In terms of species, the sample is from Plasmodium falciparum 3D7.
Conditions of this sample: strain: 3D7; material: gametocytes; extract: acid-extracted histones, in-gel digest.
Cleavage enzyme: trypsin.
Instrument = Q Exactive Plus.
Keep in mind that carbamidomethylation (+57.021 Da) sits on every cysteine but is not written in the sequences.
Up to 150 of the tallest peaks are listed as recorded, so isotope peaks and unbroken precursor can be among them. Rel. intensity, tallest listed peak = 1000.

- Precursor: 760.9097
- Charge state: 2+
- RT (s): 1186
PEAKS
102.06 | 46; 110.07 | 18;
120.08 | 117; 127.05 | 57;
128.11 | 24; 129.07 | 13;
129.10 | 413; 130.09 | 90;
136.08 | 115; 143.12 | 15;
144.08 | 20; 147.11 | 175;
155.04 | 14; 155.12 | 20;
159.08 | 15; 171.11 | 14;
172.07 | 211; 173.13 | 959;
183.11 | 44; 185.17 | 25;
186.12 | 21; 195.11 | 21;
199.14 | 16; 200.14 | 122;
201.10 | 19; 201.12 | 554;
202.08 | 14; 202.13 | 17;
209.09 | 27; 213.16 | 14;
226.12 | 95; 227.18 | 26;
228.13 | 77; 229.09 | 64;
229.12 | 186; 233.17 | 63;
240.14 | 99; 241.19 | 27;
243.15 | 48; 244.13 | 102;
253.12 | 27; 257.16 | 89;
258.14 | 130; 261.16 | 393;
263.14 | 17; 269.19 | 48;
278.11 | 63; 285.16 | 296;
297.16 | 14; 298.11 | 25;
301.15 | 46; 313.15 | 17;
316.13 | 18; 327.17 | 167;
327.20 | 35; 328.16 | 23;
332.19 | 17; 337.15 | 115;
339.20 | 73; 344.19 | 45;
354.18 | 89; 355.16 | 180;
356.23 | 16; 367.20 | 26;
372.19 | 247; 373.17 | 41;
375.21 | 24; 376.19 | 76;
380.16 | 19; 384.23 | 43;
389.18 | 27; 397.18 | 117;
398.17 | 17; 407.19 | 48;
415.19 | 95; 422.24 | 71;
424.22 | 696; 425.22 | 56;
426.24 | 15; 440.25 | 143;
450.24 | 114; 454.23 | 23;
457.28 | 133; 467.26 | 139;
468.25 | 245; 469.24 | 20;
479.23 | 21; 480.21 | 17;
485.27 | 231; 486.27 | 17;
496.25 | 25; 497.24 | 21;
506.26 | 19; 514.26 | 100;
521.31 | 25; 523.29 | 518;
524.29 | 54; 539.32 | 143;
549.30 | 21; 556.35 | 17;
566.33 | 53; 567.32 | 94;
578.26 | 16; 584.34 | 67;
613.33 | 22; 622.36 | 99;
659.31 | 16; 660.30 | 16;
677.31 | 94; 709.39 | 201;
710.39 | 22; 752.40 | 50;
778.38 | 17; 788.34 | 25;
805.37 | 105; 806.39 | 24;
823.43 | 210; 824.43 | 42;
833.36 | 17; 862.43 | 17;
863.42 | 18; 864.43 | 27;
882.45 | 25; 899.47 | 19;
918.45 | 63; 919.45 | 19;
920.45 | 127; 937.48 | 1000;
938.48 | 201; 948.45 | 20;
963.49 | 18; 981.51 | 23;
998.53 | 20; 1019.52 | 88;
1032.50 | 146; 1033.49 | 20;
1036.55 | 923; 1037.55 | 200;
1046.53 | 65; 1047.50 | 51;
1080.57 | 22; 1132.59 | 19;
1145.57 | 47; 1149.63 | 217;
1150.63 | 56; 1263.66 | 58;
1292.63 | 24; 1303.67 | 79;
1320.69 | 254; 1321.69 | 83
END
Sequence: SLGNLVNNSVVYNK
Est. probability: 99%
Modifications: none
Chemical formula: C66H109N19O22
Calculated monoisotopic mass: 1519.7995 Da
Mass error: +3.5 ppm
Bond coverage: 12 of 13
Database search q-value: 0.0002
Protein match: Gametocyte surface protein P230 (PFS230, P68874)
Position in protein: 823-836
Species: Plasmodium falciparum
Observed mass: 1519.805 Da
Peak annotations: 129.10 = y1-H2O, 130.09 = y1-NH3, 136.08 = imm Y, 143.12 = int(LG-CO), 144.08 = int(GN-CO), 147.11 = y1, 171.11 = int(LG), 172.07 = int(GN), 173.13 = a2, 183.11 = b2-H2O, 185.17 = int(LV-CO), 199.14 = int(VV), 200.14 = int(NL-CO), 201.12 = b2, 202.08 = int(NS), 202.13 = b2 iso1, 213.16 = int(LV), 228.13 = int(NL), 229.09 = int(NN), 240.14 = b3-H2O, 243.15 = y2-H2O, 244.13 = y2-NH3, 258.14 = b3, 261.16 = y2, 263.14 = int(VY), 278.11 = int(YN), 285.16 = int(LGN), 298.11 = int(NNS-H2O), 301.15 = int(NSV), 316.13 = int(NNS), 327.20 = int(NLV), 328.16 = int(VNN), 344.19 = a4, 354.18 = b4-H2O, 355.16 = b4-NH3, 372.19 = b4, 384.23 = int(GNLV), 407.19 = y3-NH3, 415.19 = int(VNNS), 424.22 = y3, 425.22 = y3 iso1, 457.28 = a5, 467.26 = b5-H2O, 468.25 = b5-NH3, 469.24 = y8++, 485.27 = b5, 486.27 = b5 iso1, 506.26 = y4-NH3, 523.29 = y4, 524.29 = y4 iso1, 556.35 = a6, 566.33 = b6-H2O, 567.32 = b6-NH3, 584.34 = b6, 622.36 = y5, 709.39 = y6, 710.39 = y6 iso1, 752.40 = precursor-NH3++, 823.43 = y7, 824.43 = y7 iso1, 920.45 = y8-NH3, 937.48 = y8, 938.48 = y8 iso1, 981.51 = b10-NH3, 998.53 = b10, 1019.52 = y9-NH3, 1036.55 = y9, 1037.55 = y9 iso1, 1080.57 = b11-NH3, 1132.59 = y10-NH3, 1149.63 = y10, 1150.63 = y10 iso1, 1263.66 = y11, 1303.67 = y12-NH3, 1320.69 = y12, 1321.69 = y12 iso1